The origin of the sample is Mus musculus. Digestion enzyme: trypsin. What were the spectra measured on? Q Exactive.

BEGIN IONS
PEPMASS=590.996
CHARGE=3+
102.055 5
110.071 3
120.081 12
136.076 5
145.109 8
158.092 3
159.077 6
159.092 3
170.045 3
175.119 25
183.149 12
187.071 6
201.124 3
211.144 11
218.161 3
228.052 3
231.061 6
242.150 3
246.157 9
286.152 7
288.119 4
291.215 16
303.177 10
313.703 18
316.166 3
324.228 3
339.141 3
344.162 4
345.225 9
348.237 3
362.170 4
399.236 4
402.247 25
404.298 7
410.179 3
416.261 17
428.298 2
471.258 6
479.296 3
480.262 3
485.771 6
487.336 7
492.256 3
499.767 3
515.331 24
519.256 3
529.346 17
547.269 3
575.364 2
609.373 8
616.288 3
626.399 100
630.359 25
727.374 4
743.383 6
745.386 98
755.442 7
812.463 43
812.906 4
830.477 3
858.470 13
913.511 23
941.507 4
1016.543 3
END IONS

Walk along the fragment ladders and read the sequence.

Precursor (3+) at m/z 590.996: neutral mass 1769.966 Da.

y ladder, read from the C-terminal end, beginning with water plus a proton (19.018):
y1 175.119: +156.101 = R
y2 303.177: +128.058 = Q
y3 416.261: +113.084 = L/I
y4 529.346: +113.085 = L/I
y5 626.399: +97.053 = P
y6 755.442: +129.043 = E
y7 812.463: +57.021 = G
y8 913.511: +101.048 = T
Remainder from the last y ion to MH+: 857.46 = residues not identified by this step

b series, read from the N-terminus, beginning at a proton (1.007):
b1 246.157: +245.150 = T with the terminal +144.10
b2 345.225: +99.068 = V
b3 402.247: +57.022 = G
b4 515.331: +113.084 = L/I
b5 630.359: +115.028 = D
b6 745.386: +115.027 = D
b7 858.470: +113.084 = L/I
b9 1016.543: +158.073 = possibly A + S, or G + T

The sequence assigned to this spectrum is (+144.10)-TVGIDDLTGEPLIQR, and its computed mass is 1769.965 Da. The masses do not tell L from I, so that choice is not read from the ladders.

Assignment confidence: 99%
Explained peaks:
mz,ion
175.119,y1
303.177,y2
416.261,y3
529.346,y4
626.399,y5
313.703,y5^2
755.442,y6
812.463,y7
913.511,y8
246.157,b1
345.225,b2
402.247,b3
515.331,b4
630.359,b5
745.386,b6
858.470,b7
1016.543,b9
158.092,y1-NH3
286.152,y2-NH3
399.236,y3-NH3
609.373,y5-NH3
727.374,b6-H2O
941.507,b8-H2O
218.161,a1
487.336,a4
830.477,a7
159.077,int. TG
183.149,int. PL-CO
187.071,int. GE
211.144,int. PL
231.061,int. DD
242.150,int. IQ
288.119,int. TGE
324.228,int. PLI
102.055,immonium E
145.109,cleaved tag